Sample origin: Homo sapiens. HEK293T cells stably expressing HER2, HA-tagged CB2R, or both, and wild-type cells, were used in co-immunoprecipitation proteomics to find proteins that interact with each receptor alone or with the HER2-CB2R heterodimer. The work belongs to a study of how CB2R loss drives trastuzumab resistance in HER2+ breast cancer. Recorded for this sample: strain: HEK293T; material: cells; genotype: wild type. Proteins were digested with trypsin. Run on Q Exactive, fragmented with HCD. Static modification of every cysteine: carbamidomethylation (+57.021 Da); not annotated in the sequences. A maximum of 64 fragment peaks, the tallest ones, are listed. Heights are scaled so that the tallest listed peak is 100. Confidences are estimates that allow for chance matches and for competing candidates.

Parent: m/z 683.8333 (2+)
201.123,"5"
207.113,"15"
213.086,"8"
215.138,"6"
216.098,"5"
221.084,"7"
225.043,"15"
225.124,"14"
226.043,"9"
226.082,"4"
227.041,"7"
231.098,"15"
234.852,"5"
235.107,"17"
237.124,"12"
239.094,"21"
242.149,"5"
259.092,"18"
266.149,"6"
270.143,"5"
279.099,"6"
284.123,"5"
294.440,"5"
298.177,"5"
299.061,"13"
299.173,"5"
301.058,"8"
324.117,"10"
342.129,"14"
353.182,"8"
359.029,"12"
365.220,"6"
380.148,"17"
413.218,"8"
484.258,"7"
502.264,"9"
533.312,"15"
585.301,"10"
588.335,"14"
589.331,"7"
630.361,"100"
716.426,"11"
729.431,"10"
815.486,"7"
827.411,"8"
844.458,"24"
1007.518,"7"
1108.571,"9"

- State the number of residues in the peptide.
  The peptide is 12 residues long.

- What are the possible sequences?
  1) EETYDVPPAFAK, probability 99%

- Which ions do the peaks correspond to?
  {"y2-NH3": 201.123, "a2": 231.098, "b2": 259.092, "int(PPA)": 266.149, "int(YD)": 279.099, "b3-H2O": 342.129, "y3": 365.220, "int(TYD)": 380.148, "int(PPAF)": 413.218, "int(PPAFA)": 484.258, "y5": 533.312, "y6": 630.361, "y7": 729.431, "y8": 844.458, "y9": 1007.518, "y10": 1108.571}

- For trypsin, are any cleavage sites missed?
  Zero.